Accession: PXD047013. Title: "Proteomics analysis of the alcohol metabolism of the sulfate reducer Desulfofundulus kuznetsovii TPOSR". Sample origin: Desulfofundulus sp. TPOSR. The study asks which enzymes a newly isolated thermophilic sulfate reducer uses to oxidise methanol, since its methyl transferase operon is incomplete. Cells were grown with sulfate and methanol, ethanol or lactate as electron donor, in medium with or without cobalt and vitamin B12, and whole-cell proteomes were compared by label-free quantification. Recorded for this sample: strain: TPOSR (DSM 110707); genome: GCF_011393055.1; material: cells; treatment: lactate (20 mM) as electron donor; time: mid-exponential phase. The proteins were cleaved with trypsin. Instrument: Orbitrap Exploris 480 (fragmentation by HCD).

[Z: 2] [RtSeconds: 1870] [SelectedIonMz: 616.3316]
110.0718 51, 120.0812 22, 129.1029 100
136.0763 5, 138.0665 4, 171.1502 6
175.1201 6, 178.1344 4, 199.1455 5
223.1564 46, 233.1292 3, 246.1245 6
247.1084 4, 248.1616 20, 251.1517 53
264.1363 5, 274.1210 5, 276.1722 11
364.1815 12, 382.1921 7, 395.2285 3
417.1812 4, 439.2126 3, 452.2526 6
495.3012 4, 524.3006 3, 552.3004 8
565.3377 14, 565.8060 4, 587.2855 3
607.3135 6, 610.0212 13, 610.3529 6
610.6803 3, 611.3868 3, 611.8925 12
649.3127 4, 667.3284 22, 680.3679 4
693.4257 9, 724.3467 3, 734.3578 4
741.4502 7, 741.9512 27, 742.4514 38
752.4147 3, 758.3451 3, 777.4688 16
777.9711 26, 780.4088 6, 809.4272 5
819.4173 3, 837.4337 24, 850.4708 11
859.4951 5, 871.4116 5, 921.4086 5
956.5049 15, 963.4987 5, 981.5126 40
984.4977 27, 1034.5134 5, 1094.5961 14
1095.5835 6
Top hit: HLMGIDLGFKT (0.99)
Modifications: none; Molecular formula: C56H90N14O15S; Calculated mass: 1230.6431 Da; Error: +4.5 ppm; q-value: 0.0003; Measured neutral mass: 1230.649 Da; Peptide ends: one end was not made by the enzyme; Residues the ladder does not order: K10-T11
Peak annotations: 251.15 [b2], 110.07 [immonium H], 223.16 [a2], 981.51 [y9], 984.50 [b9], 837.43 [b8], 120.08 [immonium F], 667.33 [b6], 248.16 [y2], 956.50 [a9], 565.34 [y5], 1094.60 [y10], 364.18 [b3-H2O], 276.17 [internal FK], 850.47 [y8], 552.30 [b5], 382.19 [b3], 452.25 [y4], 780.41 [b7], 963.50 [y9-H2O], 680.37 [y6], 649.31 [b6-H2O], 417.18 [internal MGID], 819.42 [b8-H2O], 395.23 [y3], 439.21 [b4], 752.41 [a7], 524.30 [a5]